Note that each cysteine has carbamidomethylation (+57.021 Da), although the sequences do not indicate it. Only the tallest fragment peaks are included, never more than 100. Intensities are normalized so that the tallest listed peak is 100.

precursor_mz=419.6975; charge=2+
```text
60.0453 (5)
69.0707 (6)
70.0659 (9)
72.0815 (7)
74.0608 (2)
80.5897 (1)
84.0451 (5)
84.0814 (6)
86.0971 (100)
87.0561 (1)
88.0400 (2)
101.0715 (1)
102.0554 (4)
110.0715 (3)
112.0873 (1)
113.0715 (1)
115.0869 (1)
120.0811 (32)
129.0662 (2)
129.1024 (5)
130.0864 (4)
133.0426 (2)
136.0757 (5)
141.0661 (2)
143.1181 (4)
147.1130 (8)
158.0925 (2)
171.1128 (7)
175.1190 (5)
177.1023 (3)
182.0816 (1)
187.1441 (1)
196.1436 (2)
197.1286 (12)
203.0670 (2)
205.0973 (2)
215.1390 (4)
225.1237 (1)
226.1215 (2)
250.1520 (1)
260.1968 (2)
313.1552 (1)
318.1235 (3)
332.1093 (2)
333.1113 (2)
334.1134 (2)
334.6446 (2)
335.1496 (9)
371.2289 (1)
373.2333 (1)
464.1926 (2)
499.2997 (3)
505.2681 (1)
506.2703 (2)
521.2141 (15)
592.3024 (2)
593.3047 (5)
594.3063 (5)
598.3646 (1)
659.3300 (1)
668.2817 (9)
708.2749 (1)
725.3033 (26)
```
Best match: IGFGECR
Probability correct: 99%
Elemental formula: C35H55N11O11S | Theoretical neutral mass: 837.3803 Da | Matched intensity: 64% | Bond coverage: 6 of 6 | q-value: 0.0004 | Observed mass: 837.380 Da
Matched peaks: immonium L/I (86.0971), immonium F (120.0811), y6+ (725.3033), y4+ (521.2141), y2+ (335.1496), y5+ (668.2817), b2+ (171.1128), y1+ (175.1190), immonium E-H2O (84.0451), immonium E (102.0554), a2+ (143.1181), internal GF-CO (177.1023), y2-NH3+ (318.1235), y3+ (464.1926), internal GF (205.0973), immonium C(cam) (133.0426), y5++ (334.6446), y1-NH3+ (158.0925), y6-NH3+ (708.2749), immonium R-NH3 (112.0873)

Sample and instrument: The runs appear to be proteomic (1 µg total) injections of what may be sand samples, possibly extracted with acetic acid. They fall into two groups (e1 and e2) with three runs each. Proteolysis: trypsin. Which fragmentation method? HCD.